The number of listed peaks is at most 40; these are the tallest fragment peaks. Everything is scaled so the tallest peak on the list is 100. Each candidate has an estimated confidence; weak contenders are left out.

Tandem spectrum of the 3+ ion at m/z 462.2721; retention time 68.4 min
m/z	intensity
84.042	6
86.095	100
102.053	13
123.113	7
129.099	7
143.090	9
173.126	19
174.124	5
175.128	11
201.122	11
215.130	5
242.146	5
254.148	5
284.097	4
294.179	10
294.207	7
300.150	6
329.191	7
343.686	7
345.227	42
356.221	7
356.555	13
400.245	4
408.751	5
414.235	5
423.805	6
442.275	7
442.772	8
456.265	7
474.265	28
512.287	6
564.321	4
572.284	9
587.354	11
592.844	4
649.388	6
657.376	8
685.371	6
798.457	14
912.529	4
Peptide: SLYHALLLEGIR
Confidence: 99%
PTMs: none
Calculated monoisotopic mass: 1383.7874 Da
Precursor mass error: +5.1 ppm
Bond coverage: 7 of 11
From protein: glucan endo-1,3-beta-D-glucosidase (L484_000349, W9SDZ3)
Residues: 167-178
Precursor neutral mass: 1383.794 Da
Order not fixed by the main ion series: Y3-A5, G10-R12
Fragment matches: y3 345.23 | y4 474.27 | y5 587.35 | y5 2+ 294.18 | y10 2+ 592.84 | y11 2+ 649.39 | b2 201.12 | b5 572.28 | b6 685.37 | b7 798.46 | b8 2+ 456.27 | a2 173.13 | a6 657.38 | int. LLE 356.22 | imm. L/I 86.10

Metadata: The analysed material came from Morus alba. Recorded for this sample: material: suspension culture cells; extract: total protein, phenol extraction, tryptic digest; treatment: control (unelicited); time: 24 h. The protein sample was treated with trypsin for digestion. Measured on 6550 iFunnel Q-TOF LC/MS (CID).